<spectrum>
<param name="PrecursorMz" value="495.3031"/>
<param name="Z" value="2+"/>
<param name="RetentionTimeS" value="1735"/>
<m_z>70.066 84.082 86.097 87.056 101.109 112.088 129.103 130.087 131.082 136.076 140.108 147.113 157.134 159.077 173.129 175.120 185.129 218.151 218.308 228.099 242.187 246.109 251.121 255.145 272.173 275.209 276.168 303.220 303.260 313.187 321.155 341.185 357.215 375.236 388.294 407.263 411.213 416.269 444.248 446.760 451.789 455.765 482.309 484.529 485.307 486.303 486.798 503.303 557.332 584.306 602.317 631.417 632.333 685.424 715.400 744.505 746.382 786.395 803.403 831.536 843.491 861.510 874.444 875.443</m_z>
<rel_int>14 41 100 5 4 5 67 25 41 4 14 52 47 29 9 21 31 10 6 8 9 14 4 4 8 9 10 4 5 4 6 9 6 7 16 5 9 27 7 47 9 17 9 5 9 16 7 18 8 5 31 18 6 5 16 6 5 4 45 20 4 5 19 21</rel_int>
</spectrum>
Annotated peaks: imm. L/I (86.10); y1-H2O (129.10); y1 (147.11); imm. K-NH3 (84.08); a2 (131.08); b6 (602.32); b2 (159.08); y7(2+) (416.27); y1-NH3 (130.09); y7 (831.54); y5 (631.42); y3 (388.29); b7 (715.40); parent-H2O(2+) (486.30); b3 (246.11); IK internal (242.19); y4-H2O (485.31); y2 (275.21); b4-H2O (341.19); y8(2+) (451.79); b3-H2O (228.10); SIKD internal (444.25); y6 (744.51); IKD internal (357.22); y7-H2O(2+) (407.26); b6-H2O (584.31); imm. K (101.11); b8 (843.49)
Putative peptide: SASIKDIKK [firm, 99%]
PTMs: none
Molecular formula: C43H80N12O14
Theoretical neutral mass: 988.5917 Da
Share of listed intensity explained: 57%
Bond coverage: 7 of 8
Taxon: Homo sapiens
Measured neutral mass: 988.592 Da

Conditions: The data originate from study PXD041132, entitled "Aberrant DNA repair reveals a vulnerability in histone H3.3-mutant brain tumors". Sample origin: Homo sapiens. Sample conditions: strain: U2OS; material: cells (histone gel bands from total extract). The peptides come from proteins digested with trypsin. The spectra come from Q Exactive HF, and fragmentation was by HCD.